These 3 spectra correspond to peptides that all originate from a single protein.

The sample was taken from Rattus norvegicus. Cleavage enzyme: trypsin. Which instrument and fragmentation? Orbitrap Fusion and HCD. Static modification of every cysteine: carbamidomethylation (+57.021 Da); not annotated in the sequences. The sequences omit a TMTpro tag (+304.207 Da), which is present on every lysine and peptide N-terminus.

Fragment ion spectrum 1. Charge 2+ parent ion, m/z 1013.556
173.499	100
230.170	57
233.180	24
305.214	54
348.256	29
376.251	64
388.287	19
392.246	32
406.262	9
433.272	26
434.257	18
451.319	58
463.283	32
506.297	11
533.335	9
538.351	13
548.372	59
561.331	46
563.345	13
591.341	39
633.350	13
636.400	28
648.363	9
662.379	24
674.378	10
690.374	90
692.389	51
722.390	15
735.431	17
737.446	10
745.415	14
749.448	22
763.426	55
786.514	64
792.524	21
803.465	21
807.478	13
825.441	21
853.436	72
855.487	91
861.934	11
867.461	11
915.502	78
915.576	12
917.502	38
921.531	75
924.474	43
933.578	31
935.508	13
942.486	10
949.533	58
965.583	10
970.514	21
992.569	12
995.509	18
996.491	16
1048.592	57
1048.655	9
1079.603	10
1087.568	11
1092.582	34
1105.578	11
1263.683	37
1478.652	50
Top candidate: SAQTAPSSAPSTGQK (0.99)
Assignments: y1+ (451.319) | y3+ (636.400) | y4+ (737.446) | y6+ (921.531) | y7+ (992.569) | y8+ (1079.603) | y10+ (1263.683) | b1+ (392.246) | b2+ (463.283) | b3+ (591.341) | b4+ (692.389) | b5+ (763.426) | b9+ (1105.578) | b4-H2O+ (674.378) | b5-H2O+ (745.415) | b9-H2O+ (1087.568) | a3+ (563.345) | a5+ (735.431) | cleaved tag (305.214)

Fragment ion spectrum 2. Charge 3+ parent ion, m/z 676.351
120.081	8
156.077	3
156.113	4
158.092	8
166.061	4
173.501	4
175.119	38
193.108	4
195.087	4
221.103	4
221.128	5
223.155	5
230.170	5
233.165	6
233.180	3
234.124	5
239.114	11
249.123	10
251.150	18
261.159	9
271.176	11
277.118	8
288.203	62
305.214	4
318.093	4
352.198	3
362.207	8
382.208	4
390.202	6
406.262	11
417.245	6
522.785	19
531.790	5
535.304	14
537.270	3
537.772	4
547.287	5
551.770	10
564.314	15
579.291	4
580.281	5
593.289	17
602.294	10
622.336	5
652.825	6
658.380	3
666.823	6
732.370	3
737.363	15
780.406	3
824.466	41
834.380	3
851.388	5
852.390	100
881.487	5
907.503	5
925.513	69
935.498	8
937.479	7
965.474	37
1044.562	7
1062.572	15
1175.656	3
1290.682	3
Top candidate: TESDDLHTFLFEIR (0.99)
Assignments: y1+ (175.119) | y2+ (288.203) | y3+ (417.245) | y4+ (564.314) | y6+ (824.466) | y7+ (925.513) | y8+ (1062.572) | y8++ (531.790) | y9+ (1175.656) | y10+ (1290.682) | b1+ (406.262) | b2+ (535.304) | b3+ (622.336) | b4+ (737.363) | b5+ (852.390) | b6+ (965.474) | b7++ (551.770) | b8++ (602.294) | b10++ (732.370) | y1-NH3+ (158.092) | y2-NH3+ (271.176) | y4-NH3+ (547.287) | y7-H2O+ (907.503) | y8-H2O+ (1044.562) | y8-H2O++ (522.785) | b5-H2O+ (834.380) | b8-H2O++ (593.289) | b9-H2O++ (666.823) | a6+ (937.479) | internal HT-H2O (221.103) | internal TF-CO (221.128) | internal LH-CO (223.155) | internal FL-CO (233.165) | internal HT (239.114) | internal TF (249.123) | internal LH (251.150) | internal FL (261.159) | internal FE (277.118) | internal SDD (318.093) | internal LHT (352.198) | internal TFL (362.207) | internal LFE (390.202) | internal FLFE (537.270) | imm F (120.081) | cleaved tag (305.214)

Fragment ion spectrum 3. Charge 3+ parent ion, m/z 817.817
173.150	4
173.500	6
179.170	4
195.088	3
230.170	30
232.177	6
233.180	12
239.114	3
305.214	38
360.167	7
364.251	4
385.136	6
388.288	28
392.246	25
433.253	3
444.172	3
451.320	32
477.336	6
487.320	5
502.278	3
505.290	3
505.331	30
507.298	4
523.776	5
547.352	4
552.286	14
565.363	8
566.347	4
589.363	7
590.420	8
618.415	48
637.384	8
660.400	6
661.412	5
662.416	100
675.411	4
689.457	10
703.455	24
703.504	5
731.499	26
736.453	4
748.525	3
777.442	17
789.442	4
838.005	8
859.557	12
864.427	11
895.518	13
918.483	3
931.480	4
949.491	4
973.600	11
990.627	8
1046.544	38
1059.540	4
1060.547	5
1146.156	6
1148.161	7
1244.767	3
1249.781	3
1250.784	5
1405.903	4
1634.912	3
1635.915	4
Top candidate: SLLIQNKPGDDPNK (0.99)
Assignments: y1+ (451.320) | y2+ (565.363) | y3+ (662.416) | y4+ (777.442) | y6+ (949.491) | y7+ (1046.544) | y7++ (523.776) | b1+ (392.246) | b2+ (505.331) | b3+ (618.415) | b4+ (731.499) | b5+ (859.557) | b6+ (973.600) | b7+ (1405.903) | b7++ (703.455) | b10++ (838.005) | b11++ (895.518) | y2-H2O+ (547.352) | y6-H2O+ (931.480) | b2-H2O+ (487.320) | a1+ (364.251) | a2+ (477.336) | a3+ (590.420) | a4+ (703.504) | internal PGDD (385.136) | internal QNK (675.411) | cleaved tag (305.214)

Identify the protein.
Nucleoporin 214 (Nup214, D4ACK1).